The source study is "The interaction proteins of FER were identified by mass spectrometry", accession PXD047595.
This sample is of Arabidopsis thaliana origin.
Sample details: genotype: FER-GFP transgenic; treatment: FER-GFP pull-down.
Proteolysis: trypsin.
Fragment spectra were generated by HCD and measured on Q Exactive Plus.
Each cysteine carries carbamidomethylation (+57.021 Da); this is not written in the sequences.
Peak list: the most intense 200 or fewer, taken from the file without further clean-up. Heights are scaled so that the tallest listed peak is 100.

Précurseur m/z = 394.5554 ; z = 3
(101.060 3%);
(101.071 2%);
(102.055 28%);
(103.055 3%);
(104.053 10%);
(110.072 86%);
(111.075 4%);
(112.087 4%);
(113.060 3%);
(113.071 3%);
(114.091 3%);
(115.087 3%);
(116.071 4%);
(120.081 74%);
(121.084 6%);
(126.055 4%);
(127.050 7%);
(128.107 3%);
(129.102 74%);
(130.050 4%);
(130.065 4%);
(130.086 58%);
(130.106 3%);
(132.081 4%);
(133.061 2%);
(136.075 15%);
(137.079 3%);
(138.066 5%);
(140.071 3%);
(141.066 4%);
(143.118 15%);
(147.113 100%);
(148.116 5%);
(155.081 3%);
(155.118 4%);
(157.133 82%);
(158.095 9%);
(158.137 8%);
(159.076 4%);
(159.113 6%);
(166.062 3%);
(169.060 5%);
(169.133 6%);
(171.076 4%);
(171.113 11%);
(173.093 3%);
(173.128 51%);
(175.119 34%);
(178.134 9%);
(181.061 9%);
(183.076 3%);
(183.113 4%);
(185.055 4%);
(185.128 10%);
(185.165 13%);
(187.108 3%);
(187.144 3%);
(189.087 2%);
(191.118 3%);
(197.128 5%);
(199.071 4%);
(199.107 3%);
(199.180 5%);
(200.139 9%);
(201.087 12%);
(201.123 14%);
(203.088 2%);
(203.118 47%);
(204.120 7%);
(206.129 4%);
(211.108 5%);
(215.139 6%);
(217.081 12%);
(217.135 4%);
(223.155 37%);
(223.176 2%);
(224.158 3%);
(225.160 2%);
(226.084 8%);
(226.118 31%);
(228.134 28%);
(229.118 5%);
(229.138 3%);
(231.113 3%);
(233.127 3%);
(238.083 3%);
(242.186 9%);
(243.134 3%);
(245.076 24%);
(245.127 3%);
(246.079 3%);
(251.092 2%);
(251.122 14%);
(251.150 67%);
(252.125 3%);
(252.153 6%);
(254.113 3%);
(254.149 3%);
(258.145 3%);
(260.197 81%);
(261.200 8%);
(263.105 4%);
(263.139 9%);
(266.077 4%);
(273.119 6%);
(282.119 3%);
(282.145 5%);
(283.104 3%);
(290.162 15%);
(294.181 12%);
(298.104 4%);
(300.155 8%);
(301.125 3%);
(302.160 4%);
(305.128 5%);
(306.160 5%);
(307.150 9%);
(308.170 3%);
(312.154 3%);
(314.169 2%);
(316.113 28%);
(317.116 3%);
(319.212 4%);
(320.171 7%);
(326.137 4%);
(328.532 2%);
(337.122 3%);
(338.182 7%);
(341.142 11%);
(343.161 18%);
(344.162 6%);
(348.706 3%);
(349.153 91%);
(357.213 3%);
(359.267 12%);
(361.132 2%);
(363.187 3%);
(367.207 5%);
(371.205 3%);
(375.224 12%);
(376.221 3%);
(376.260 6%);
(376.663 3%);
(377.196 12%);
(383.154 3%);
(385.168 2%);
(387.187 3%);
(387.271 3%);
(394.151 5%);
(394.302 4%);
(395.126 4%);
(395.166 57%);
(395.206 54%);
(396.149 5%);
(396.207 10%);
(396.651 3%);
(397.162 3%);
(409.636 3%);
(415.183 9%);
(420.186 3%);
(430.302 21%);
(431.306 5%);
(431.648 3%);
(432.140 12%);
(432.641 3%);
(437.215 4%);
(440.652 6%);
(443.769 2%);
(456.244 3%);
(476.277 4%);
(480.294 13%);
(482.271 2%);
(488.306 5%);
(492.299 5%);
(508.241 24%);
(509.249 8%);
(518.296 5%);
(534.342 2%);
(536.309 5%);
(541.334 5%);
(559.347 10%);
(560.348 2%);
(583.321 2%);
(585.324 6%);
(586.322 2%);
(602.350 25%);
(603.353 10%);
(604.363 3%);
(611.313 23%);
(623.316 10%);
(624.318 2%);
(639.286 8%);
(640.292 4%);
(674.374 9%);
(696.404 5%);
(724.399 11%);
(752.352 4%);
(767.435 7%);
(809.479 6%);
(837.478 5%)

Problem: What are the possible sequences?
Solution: HLSGLDEAVIK (confident, 99%)

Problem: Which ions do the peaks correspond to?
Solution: 102.06 (immonium E), 110.07 (immonium H), 111.08 (immonium H 13C), 129.10 (y1-H2O), 130.09 (y1-NH3), 147.11 (y1), 148.12 (y1 13C), 223.16 (a2), 224.16 (a2 13C), 242.19 (y2-H2O), 251.15 (b2), 252.15 (b2 13C), 258.15 (internal-LSG), 260.20 (y2), 261.20 (y2 13C), 282.15 (internal-EAV-H2O), 298.10 (internal-DEA-H2O), 300.16 (internal-EAV), 316.11 (internal-DEA), 317.12 (internal-DEA 13C), 320.17 (b3-H2O), 338.18 (b3), 359.27 (y3), 377.20 (b4-H2O), 415.18 (internal-GLDE), 430.30 (y4), 431.31 (y4 13C), 541.33 (y5-H2O), 559.35 (y5), 560.35 (y5 13C), 623.32 (b6), 624.32 (b6 13C), 674.37 (y6), 752.35 (b7)

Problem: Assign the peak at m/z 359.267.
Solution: For m/z 359.267, the assignment is y3: the last 3 residues (VIK), charge 1+.

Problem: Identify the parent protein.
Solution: T-complex protein 1 subunit theta (CCT8, Q94K05), residues 21 to 31.

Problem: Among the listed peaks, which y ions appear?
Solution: y1, y2, y3, y4, y5 and y6.